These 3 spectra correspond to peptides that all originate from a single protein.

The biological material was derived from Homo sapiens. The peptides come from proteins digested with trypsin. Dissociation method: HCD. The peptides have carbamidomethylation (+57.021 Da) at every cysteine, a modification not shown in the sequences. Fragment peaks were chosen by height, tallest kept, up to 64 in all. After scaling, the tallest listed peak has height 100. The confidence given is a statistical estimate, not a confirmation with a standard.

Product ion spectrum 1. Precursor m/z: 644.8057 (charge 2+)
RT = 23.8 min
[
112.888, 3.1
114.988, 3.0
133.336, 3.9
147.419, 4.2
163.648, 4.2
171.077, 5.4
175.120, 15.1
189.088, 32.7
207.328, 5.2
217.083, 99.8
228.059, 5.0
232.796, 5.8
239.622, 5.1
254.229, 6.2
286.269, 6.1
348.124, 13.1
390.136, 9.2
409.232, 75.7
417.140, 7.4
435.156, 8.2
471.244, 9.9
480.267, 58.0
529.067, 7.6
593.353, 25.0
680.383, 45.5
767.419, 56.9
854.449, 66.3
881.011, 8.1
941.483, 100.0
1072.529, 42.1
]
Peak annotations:
- y1 +R, 175.120
- y3 +PH, 409.232
- y4 +A, 480.267
- y5 +L, 593.353
- y6 +S, 680.383
- y7 +S, 767.419
- y8 +S, 854.449
- y9 +S, 941.483
- y9^2, 471.244
- y10 +M, 1072.529
- b2 +SE, 217.083
- b3 +M, 348.124
- b4 +S, 435.156
- a2, 189.088
Potential peptides:
- SEMSSSSLAPHR, near certain, 99%

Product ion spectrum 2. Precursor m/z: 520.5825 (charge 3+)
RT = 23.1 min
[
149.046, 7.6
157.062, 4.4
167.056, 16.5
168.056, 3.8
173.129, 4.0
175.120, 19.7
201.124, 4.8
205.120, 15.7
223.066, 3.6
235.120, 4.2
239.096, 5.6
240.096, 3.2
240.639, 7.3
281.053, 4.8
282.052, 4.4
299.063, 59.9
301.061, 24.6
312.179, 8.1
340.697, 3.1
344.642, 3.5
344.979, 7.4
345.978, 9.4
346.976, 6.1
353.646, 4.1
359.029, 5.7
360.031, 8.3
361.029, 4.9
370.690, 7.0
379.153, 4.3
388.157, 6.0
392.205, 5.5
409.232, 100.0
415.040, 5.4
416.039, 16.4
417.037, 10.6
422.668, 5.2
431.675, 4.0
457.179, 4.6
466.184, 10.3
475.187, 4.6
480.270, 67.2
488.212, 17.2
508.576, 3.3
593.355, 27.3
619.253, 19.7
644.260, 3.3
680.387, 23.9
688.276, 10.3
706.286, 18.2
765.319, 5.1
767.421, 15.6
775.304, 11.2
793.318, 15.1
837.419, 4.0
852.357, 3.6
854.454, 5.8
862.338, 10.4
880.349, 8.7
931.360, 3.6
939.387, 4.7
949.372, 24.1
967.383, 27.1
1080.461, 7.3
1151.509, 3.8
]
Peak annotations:
- y1 +R, 175.120
- y2 +H, 312.179
- y3 +P, 409.232
- y3^2, 205.120
- y4 +A, 480.270
- y4^2, 240.639
- y5 +L, 593.355
- y6 +S, 680.387
- y6^2, 340.697
- y7 +S, 767.421
- y8 +S, 854.454
- b4, 488.212
- b5 +M, 619.253
- b6 +S, 706.286
- b6^2, 353.646
- b7 +S, 793.318
- b8 +S, 880.349
- b9 +S, 967.383
- b10 +L, 1080.461
- b11 +A, 1151.509
- y3-NH3, 392.205
- y8-NH3, 837.419
- b6-H2O, 688.276
- b6-H2O^2, 344.642
- b7-H2O, 775.304
- b7-H2O^2, 388.157
- b8-H2O, 862.338
- b8-H2O^2, 431.675
- b9-H2O, 949.372
- b9-H2O^2, 475.187
- a7, 765.319
- a8, 852.357
- a9, 939.387
- int SL-CO, 173.129
- int SL, 201.124
- int PH, 235.120
Potential peptides:
- N(+0.98)RSEMSSSSLAPHR, near certain, 99%

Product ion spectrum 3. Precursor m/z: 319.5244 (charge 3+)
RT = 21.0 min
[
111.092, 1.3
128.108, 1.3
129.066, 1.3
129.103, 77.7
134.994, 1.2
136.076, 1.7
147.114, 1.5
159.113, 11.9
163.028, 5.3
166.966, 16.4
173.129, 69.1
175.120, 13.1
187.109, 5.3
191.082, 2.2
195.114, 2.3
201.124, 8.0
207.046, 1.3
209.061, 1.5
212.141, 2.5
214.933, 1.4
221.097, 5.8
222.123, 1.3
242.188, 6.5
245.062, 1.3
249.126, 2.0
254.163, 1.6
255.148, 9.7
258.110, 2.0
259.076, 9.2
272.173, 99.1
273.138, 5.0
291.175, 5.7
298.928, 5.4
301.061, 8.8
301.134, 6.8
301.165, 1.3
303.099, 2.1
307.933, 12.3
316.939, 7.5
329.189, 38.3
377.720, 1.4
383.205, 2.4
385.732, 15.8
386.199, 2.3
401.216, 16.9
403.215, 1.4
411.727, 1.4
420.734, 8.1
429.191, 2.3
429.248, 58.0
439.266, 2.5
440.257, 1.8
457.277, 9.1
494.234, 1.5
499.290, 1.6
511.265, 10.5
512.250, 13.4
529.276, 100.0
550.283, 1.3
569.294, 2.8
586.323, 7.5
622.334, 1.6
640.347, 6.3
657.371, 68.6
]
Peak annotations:
- y1 +R, 175.120
- y2 +P, 272.173
- y3 +E, 401.216
- y4 +Q, 529.276
- y5 +K, 657.371
- y5^2, 329.189
- y6^2 +L, 385.732
- y7^2 +S, 429.248
- b2 +VS, 187.109
- y2-H2O, 254.163
- y2-NH3, 255.148
- y3-H2O, 383.205
- y4-H2O, 511.265
- y4-NH3, 512.250
- y5-NH3, 640.347
- y7-NH3^2, 420.734
- a2, 159.113
- int SL-CO, 173.129
- int SL, 201.124
- int LK, 242.188
- int QE, 258.110
- int SLKQ, 457.277
- int LKQE, 499.290
Potential peptides:
- VSLKQEPR, near certain, 99%

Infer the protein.
Polypeptide N-acetylgalactosaminyltransferase 5 (GALNT5, Q7Z7M9).

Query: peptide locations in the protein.
VSLKQEPR (191-198), NRSEMSSSSLAPHR (362-375), SEMSSSSLAPHR (364-375).

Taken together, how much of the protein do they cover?
They account for 22 of the protein's 940 residues (2%).